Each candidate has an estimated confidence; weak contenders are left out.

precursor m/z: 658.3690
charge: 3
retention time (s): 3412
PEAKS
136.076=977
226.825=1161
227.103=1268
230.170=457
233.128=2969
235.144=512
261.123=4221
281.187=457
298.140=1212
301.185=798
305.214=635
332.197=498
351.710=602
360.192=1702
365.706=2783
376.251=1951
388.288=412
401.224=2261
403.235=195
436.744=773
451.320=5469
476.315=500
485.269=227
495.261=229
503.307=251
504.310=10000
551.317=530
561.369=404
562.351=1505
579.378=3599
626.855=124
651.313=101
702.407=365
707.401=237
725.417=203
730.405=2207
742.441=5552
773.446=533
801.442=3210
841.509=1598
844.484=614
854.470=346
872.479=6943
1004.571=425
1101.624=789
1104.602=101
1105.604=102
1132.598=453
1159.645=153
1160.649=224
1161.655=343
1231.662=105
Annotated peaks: y1 = 451.320, y2 = 579.378, y3 = 742.441, y4 = 841.509, y5 = 1004.571, y6 = 1101.624, y6^2 = 551.317, b1 = 376.251, b2 = 504.310, b4 = 730.405, b5 = 801.442, b6 = 872.479, b8 = 1132.598, b9 = 1231.662, y2-H2O = 561.369, y2-NH3 = 562.351, y3-NH3 = 725.417, b6-H2O = 854.470, a2 = 476.315, a4 = 702.407, a5 = 773.446, a6 = 844.484, a8 = 1104.602, internal PE = 227.103, internal PY-CO = 233.128, internal PY = 261.123, internal PEA = 298.140, internal PYV = 360.192, internal PYVYQ = 651.313, Imm-Y = 136.076, tag ion = 305.214, a8+i = 1105.604
Best candidate: [TMTpro]-AQPEAAPYVYQK[TMTpro] (0.99)
Modifications: a TMTpro tag on the N-terminus and a TMTpro tag on K12 | Elemental formula: C79[13C]14H143N17[15N]4O25 | Matched intensity: 83% | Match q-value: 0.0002 | Protein's organism: Bdellovibrio bacteriovorus | Measured neutral mass: 1972.085 Da | Residues whose order the peaks leave open: P3-E4

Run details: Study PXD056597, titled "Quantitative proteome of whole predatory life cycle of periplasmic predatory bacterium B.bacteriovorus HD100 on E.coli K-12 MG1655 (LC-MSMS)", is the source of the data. The sample is from Bdellovibrio bacteriovorus HD100. The sample: strain: HD100 and K-12 MG1655; material: cell pellet; genotype: wild type; medium: Ca/HEPES buffer. Enzyme used for proteolysis: trypsin. Acquisition was done on Orbitrap Fusion Lumos.